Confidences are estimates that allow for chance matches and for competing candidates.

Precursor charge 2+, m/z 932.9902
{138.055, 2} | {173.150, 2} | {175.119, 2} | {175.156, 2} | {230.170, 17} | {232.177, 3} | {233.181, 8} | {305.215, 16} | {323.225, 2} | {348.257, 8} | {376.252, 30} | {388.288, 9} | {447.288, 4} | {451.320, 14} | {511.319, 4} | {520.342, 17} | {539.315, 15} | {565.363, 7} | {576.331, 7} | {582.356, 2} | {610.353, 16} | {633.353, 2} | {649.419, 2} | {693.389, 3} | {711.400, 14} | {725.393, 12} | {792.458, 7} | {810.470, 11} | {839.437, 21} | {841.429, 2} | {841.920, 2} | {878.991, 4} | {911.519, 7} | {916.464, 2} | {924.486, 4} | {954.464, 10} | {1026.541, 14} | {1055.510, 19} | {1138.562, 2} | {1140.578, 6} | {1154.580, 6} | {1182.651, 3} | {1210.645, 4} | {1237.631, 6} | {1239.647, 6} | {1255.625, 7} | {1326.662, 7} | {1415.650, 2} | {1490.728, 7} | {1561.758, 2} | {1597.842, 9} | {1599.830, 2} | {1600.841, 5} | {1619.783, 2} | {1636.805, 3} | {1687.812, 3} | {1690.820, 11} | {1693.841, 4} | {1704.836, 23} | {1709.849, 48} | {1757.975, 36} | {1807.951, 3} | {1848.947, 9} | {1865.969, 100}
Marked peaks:
376.252  b1
839.437  y4
1055.510  y6
305.215  whole tag
610.353  b3
539.315  b2
451.320  y1
1026.541  b7
711.400  b4
725.393  y3
810.470  b5
954.464  y5
348.257  a1
1255.625  y8
565.363  y2
792.458  b5-18
1326.662  y9
911.519  b6
1140.578  b8
1154.580  y7
511.319  a2
693.389  b4-18
582.356  a3
Top hit: [TMTpro]-AYATVTN[Deamidated]NC[Carbamidomethyl]NK[TMTpro] - high
Modifications: a TMTpro tag on the N-terminus, deamidation on N7, carbamidomethylation on C9 and a TMTpro tag on K11 | Precursor mass error: +0.7 ppm | Protein: Titin (TTN, A0A9F5I8Y1) | Species: Python bivittatus | Neutral mass: 1863.966 Da | Order not shown by the fragments: none

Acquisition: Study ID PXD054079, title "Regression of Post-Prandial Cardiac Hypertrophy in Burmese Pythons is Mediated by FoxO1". Sample species: Python bivittatus. The sample: material: heart ventricle tissue; mixed: pooled feeding timepoints (TMT multiplex). Proteolytic enzyme: trypsin. Spectra from Q Exactive HF-X. The software merged each recognised isotope cluster into one peak at charge 1.